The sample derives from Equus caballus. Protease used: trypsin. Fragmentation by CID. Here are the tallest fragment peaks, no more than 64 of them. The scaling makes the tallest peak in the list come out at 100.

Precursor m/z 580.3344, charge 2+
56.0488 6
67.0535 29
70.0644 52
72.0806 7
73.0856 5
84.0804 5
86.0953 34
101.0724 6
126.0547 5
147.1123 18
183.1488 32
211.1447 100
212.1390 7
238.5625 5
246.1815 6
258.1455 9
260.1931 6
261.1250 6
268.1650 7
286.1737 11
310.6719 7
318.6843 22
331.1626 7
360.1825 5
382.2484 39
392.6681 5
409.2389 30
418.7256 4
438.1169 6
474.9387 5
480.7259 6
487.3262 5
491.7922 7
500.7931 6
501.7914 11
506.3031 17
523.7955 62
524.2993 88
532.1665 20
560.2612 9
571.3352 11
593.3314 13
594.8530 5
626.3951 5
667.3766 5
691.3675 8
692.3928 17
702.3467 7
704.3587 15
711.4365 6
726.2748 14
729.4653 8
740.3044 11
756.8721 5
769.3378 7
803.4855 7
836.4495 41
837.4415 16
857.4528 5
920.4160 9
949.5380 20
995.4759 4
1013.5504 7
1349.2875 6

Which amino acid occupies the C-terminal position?
It is lysine (K).

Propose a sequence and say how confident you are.
#1 LPLGSVSPYVK (prob. 90%)

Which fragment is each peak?
147.1123 [y1]; 246.1815 [y2]; 409.2389 [y3]; 506.3031 [y4]; 593.3314 [y5]; 692.3928 [y6]; 836.4495 [y8]; 418.7256 [y8 2+]; 949.5380 [y9]; 523.7955 [y10 2+]; 211.1447 [b2]; 1013.5504 [b10]; 183.1488 [a2]; 571.3352 [prec-H2O 2+]; 258.1455 [internal LGS]; 261.1250 [internal PY]; 268.1650 [internal PLG]; 331.1626 [internal GSVS]; 70.0644 [imm. P]; 72.0806 [imm. V]; 84.0804 [imm. K-NH3]; 86.0953 [imm. L/I]

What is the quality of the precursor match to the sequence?
The calculated value is m/z 580.3397, and the resulting error is -9.1 ppm.

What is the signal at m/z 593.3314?
At m/z 593.3314 the ion is y5, which denotes the last 5 residues (SPYVK), charge 1+.

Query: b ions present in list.
b2 and b10.